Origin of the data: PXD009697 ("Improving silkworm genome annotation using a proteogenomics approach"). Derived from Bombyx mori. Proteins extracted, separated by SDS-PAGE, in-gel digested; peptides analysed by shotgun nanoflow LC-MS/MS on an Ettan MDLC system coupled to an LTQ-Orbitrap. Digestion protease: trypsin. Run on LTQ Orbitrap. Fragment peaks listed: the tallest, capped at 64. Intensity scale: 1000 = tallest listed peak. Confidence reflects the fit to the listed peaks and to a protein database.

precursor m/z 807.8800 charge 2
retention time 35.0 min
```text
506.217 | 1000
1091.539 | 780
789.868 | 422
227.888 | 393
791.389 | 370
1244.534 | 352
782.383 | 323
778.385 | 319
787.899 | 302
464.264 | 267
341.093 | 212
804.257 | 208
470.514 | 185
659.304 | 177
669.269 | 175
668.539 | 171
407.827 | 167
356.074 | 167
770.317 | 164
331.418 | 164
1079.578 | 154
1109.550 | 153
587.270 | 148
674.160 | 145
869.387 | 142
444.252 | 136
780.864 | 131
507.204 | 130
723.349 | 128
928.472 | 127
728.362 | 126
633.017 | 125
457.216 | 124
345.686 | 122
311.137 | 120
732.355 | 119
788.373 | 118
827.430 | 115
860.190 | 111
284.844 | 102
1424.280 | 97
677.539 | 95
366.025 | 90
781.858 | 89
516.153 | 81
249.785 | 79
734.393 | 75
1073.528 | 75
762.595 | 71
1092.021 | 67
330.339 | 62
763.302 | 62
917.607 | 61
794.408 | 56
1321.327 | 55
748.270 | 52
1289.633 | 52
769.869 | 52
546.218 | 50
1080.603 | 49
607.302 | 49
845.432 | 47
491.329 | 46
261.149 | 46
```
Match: VMALETTVTYPTSSD (confidence 90%)
Modifications: none
Chemical formula: C69H111N15O27S
Monoisotopic mass: 1613.7495 Da
Precursor error: -2.5 ppm
Matched intensity: 18%
Stretches of unproven order: V1-T7, P11-D15
Annotation:
```text
506.217 | 1000 (unassigned)
1091.539 | 780 (b10-H2O)
789.868 | 422 (unassigned)
227.888 | 393 (unassigned)
791.389 | 370 (unassigned)
1244.534 | 352 (unassigned)
782.383 | 323 (unassigned)
778.385 | 319 (unassigned)
787.899 | 302 (unassigned)
464.264 | 267 (unassigned)
341.093 | 212 (unassigned)
804.257 | 208 (unassigned)
470.514 | 185 (unassigned)
659.304 | 177 (unassigned)
669.269 | 175 (y6)
668.539 | 171 (unassigned)
407.827 | 167 (unassigned)
356.074 | 167 (unassigned)
770.317 | 164 (y7)
331.418 | 164 (unassigned)
1079.578 | 154 (unassigned)
1109.550 | 153 (b10)
587.270 | 148 (unassigned)
674.160 | 145 (unassigned)
869.387 | 142 (y8)
444.252 | 136 (unassigned)
780.864 | 131 (unassigned)
507.204 | 130 (unassigned)
723.349 | 128 (unassigned)
928.472 | 127 (b9-H2O)
728.362 | 126 (b7-H2O)
633.017 | 125 (unassigned)
457.216 | 124 (unassigned)
345.686 | 122 (unassigned)
311.137 | 120 (unassigned)
732.355 | 119 (unassigned)
788.373 | 118 (unassigned)
827.430 | 115 (b8-H2O)
860.190 | 111 (unassigned)
284.844 | 102 (unassigned)
1424.280 | 97 (unassigned)
677.539 | 95 (unassigned)
366.025 | 90 (unassigned)
781.858 | 89 (unassigned)
516.153 | 81 (unassigned)
249.785 | 79 (unassigned)
734.393 | 75 (unassigned)
1073.528 | 75 (unassigned)
762.595 | 71 (unassigned)
1092.021 | 67 (unassigned)
330.339 | 62 (unassigned)
763.302 | 62 (unassigned)
917.607 | 61 (unassigned)
794.408 | 56 (unassigned)
1321.327 | 55 (unassigned)
748.270 | 52 (unassigned)
1289.633 | 52 (b12-H2O)
769.869 | 52 (unassigned)
546.218 | 50 (unassigned)
1080.603 | 49 (unassigned)
607.302 | 49 (unassigned)
845.432 | 47 (b8)
491.329 | 46 (unassigned)
261.149 | 46 (unassigned)
```